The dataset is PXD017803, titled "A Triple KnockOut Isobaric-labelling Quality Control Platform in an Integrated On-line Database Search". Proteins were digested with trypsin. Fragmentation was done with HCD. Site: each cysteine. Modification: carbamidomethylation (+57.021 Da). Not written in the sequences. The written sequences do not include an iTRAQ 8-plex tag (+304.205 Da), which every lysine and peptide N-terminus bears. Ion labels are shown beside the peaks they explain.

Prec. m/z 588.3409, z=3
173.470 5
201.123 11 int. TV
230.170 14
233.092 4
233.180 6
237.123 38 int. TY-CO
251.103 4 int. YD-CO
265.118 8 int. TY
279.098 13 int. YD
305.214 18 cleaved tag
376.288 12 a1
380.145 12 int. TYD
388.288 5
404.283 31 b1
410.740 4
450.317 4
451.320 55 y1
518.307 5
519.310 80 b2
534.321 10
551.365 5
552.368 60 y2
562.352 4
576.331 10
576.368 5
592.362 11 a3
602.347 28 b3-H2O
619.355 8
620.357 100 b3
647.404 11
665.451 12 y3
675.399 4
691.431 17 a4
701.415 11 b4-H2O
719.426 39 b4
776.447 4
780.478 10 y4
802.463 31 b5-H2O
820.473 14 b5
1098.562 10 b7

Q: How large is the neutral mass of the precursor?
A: Subtract 1.00728 from the m/z and multiply the result by 3: 1762.001 Da.

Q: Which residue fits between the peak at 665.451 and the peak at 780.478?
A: A gap of 115.027 fits aspartate (D), residue mass 115.027.

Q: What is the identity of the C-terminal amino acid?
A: Lysine, symbol K.

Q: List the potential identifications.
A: VDTVTYDLTK
Confidence: 0.99
Also possible: none

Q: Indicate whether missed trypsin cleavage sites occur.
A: No missed cleavages.